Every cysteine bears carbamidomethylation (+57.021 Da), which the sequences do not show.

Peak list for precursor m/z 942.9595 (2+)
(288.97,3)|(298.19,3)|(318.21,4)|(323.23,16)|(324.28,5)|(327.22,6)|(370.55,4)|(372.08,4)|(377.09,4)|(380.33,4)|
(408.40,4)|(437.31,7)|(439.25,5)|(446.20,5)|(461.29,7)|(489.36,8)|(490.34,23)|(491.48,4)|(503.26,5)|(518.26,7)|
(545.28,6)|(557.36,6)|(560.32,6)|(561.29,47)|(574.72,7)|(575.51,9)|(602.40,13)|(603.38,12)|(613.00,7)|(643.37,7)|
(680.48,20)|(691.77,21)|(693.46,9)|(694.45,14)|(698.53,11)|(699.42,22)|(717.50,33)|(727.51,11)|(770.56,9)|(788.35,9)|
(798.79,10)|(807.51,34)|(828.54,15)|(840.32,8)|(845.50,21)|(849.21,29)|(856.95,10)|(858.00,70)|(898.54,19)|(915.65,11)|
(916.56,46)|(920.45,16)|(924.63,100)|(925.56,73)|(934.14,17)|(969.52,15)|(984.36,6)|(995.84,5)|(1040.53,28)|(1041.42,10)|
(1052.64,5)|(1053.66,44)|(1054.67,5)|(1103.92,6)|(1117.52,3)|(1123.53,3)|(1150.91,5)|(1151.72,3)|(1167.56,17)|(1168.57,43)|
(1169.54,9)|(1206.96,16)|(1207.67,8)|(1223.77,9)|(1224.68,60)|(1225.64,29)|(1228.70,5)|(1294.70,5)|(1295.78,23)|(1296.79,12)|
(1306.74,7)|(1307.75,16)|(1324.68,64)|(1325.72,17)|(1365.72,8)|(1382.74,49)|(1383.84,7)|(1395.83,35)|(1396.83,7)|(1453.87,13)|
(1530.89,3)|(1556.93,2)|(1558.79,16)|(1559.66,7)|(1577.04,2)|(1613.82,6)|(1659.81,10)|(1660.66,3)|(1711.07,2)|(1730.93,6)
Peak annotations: 858.00: y17++, 1324.68: b14, 1224.68: y12, 1382.74: y14, 561.29: y5, 916.56: y9, 1053.66: y10, 1168.57: b12, 1395.83: b15, 807.51: y16++, 717.50: y7, 849.21: y17-H2O++, 1225.64: b13, 1040.53: b11, 1295.78: y13, 490.34: y4, 699.42: y7-H2O, 845.50: y8, 898.54: y9-H2O, 934.14: parent-H2O++, 1325.72: b14 iso1, 1167.56: y11, 1558.79: b16, 828.54: y8-NH3, 969.52: b10, 1453.87: y15, 1296.79: y13 iso1, 698.53: b15++, 727.51: y15++, 1041.42: b11 iso1, 1659.81: b17, 575.51: y11-H2O++, 1169.54: b12 iso1, 1365.72: y14-NH3, 1306.74: b14-H2O, 1396.83: b15 iso1, 613.00: y12++, 1559.66: b16 iso1, 1383.84: y14 iso1, 327.22: y3, 1613.82: y16, 1730.93: b18, 1054.67: y10 iso1, 503.26: b5, 491.48: y4 iso1, 1660.66: b17 iso1
Plausible peptides:
1. GITCASAGNHAQGVAYTAK(+8), 99%
Modifications: a heavy SILAC label on K19; Calculated mass: 1883.9039 Da; Precursor error: +0.3 ppm; Explained intensity: 63%; From protein: L-threonine dehydratase biosynthetic IlvA (ilvA, Q99SJ1); Location: 75-93; Species: Staphylococcus aureus; Residues the ladder does not order: G1-I2

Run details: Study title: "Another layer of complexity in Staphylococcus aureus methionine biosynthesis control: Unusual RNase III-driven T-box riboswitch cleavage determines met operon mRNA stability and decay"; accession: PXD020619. Derived from Staphylococcus aureus subsp. aureus str. Newman. Sample conditions: strain: Newman; material: cells; medium: chemically defined medium without methionine; treatment: methionine addition after methionine deprivation; dose: 10 mM methionine. Proteins were proteolysed with trypsin. Fragment m/z values are accurate only to about 0.5.